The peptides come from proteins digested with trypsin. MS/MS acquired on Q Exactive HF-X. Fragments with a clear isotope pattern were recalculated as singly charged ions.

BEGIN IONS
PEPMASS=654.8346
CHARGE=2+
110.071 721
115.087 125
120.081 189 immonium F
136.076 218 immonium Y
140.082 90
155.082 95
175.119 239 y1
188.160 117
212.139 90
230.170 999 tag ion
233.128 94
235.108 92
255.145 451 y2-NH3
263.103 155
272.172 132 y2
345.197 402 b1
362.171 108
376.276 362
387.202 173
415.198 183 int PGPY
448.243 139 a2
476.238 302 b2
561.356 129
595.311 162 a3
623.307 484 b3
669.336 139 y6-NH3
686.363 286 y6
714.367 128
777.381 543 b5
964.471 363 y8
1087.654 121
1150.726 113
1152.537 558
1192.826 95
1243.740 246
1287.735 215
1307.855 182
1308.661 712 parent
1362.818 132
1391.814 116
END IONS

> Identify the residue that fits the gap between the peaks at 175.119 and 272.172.
It works out to 97.053, which fits proline (P) (residue mass 97.053).

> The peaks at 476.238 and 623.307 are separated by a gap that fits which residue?
Observed difference: 147.069. Matching residue: phenylalanine (F). Residue mass: 147.068.

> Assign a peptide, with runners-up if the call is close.
[+229.1629]-DMFPGPYPR (99%)

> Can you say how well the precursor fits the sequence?
Using the theoretical m/z of 654.8340, one obtains an error of +0.9 ppm.

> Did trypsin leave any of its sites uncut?
Zero.